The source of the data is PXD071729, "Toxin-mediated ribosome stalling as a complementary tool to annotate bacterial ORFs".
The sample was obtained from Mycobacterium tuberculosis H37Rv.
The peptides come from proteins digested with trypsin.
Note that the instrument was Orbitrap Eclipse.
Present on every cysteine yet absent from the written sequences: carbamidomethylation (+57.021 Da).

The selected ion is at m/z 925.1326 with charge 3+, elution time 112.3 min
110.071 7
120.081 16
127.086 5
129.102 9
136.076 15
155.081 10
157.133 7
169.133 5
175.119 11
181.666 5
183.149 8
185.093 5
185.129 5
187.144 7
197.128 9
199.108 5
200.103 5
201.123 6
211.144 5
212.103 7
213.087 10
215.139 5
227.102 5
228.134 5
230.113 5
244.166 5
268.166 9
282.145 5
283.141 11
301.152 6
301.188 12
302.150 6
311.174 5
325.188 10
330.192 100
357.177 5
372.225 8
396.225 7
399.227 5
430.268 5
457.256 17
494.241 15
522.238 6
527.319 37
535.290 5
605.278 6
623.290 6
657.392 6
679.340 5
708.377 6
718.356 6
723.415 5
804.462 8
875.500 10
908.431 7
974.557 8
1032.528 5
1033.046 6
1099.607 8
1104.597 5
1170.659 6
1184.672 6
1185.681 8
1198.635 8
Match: AGATLINM[+15.9949]EFVQFHPTGMVWPPSVK
Confidence: 55%
Precursor neutral mass: 2772.376 Da
Peak assignments:
y4+ 430.268
y11+ 1198.635
b3+ 200.103
b4+ 301.152
b6+ 527.319
y1-H2O+ 129.102
b4-H2O+ 283.141
b5-H2O+ 396.225
imm. H 110.071
imm. F 120.081